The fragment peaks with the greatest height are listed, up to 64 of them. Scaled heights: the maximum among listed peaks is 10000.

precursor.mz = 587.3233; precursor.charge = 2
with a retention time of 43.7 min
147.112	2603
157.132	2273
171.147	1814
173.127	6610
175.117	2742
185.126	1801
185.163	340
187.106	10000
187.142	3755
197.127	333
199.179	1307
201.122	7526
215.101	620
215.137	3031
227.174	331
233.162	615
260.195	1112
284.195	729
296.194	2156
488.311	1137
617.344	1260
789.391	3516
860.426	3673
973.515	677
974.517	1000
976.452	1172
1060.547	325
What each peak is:
147.112 y1
488.311 y4
617.344 y5
973.515 y8
1060.547 y9
201.122 b2
173.127 a2
First choice: ISEQVEVLQ[+0.9840]K
Estimated confidence: 0.85
Chemical formula: C51H88N12O19
Calculated mass: 1172.6289 Da
Mass error: +2.7 ppm
Matched intensity: 32%
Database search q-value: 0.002
Neutral mass: 1172.632 Da

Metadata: The sample material stems from Homo sapiens. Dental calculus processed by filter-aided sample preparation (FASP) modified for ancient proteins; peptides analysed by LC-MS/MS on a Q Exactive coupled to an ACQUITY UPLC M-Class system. Sample conditions: material: dental calculus. Digestion: trypsin. Spectra were acquired on Q Exactive.